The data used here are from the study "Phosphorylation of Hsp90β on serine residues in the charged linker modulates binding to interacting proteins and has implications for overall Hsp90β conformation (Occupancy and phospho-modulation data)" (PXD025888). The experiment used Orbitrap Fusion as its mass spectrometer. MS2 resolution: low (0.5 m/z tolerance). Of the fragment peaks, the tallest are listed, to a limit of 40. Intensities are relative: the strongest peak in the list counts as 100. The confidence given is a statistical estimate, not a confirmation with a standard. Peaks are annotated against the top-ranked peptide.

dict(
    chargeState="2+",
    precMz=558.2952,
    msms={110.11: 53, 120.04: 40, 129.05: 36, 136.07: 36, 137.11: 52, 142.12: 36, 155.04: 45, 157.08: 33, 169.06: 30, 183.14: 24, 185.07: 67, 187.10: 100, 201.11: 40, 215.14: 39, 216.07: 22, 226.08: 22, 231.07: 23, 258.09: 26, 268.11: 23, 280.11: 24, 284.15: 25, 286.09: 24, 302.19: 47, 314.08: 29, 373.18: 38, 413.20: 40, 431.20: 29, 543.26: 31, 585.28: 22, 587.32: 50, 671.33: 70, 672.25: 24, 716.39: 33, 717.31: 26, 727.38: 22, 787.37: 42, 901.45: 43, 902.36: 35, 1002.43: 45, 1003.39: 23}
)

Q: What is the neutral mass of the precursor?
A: Mass (neutral) 1114.576 Da, computed as (m/z − 1.00728) × 2.

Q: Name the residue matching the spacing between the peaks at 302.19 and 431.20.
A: The two peaks differ by 129.01; this matches glutamate (E), residue mass 129.04.

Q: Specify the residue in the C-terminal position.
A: The residue is lysine (K).

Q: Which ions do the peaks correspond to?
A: 155.04 [y1], 302.19 [y2], 431.20 [y3], 587.32 [y5], 716.39 [y6], 787.37 [y7], 901.45 [y8], 1002.43 [y9], 215.14 [b2], 137.11 [y1-H2O], 284.15 [y2-H2O], 187.10 [a2], 120.04 [immonium F], 1003.39 [y9 isotope]

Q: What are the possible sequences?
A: LTNAEGVEFK(+8) (prob. 0.99)

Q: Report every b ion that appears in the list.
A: b2.

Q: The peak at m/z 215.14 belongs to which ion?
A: The ion observed at m/z 215.14 is b2. It represents the first 2 residues (LT), charge 1+.